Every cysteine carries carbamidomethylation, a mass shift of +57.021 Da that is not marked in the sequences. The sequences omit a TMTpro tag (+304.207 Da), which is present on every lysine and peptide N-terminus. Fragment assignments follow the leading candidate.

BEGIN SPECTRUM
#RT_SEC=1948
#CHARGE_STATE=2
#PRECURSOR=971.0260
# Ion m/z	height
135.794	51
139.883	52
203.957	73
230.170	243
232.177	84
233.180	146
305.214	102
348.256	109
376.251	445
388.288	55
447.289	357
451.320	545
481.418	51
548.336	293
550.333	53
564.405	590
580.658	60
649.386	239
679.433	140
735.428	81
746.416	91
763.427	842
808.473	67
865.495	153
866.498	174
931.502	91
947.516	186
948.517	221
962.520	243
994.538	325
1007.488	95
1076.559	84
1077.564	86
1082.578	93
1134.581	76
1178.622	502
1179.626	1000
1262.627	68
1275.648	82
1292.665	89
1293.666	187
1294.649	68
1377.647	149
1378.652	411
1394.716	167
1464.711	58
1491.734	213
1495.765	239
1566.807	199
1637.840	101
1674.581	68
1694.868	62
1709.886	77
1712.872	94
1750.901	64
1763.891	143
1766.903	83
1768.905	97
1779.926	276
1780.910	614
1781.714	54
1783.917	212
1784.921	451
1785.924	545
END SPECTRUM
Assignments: 451.320 y1, 564.405 y2, 679.433 y3, 808.473 y4, 865.495 y5, 994.538 y6, 1178.622 y8, 1292.665 y9, 376.251 b1, 447.289 b2, 548.336 b3, 649.386 b4, 763.427 b5, 947.516 b7, 1076.559 b8, 1262.627 b10, 1377.647 b11, 1275.648 y9-17, 348.256 a1, 735.428 a5, 962.520 prec-17(2+), 305.214 whole tag, 948.517 b7 isotope, 1077.564 b8 isotope
Peptide: AATTNPSQ[+0.9840]GEDLK
Est. probability: 0.99
Also possible: none in contention
Calculated mass: 1940.0348 Da
Precursor error: +1.4 ppm
Explained intensity: 46%
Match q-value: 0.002
Organism: Mus musculus
Precursor neutral mass: 1940.037 Da
Order not fixed by the main ion series: P6-S7

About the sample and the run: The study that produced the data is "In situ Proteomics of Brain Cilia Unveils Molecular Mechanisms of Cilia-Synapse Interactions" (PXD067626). The material is from Mus musculus. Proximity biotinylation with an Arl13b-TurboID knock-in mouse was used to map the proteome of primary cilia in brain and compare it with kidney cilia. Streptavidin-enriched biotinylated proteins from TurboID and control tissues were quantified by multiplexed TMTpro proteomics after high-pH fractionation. Experimental condition: extract: streptavidin-enriched biotinylated proteins; fraction: fraction 3. Proteins were proteolysed with trypsin. The fragments were produced by HCD.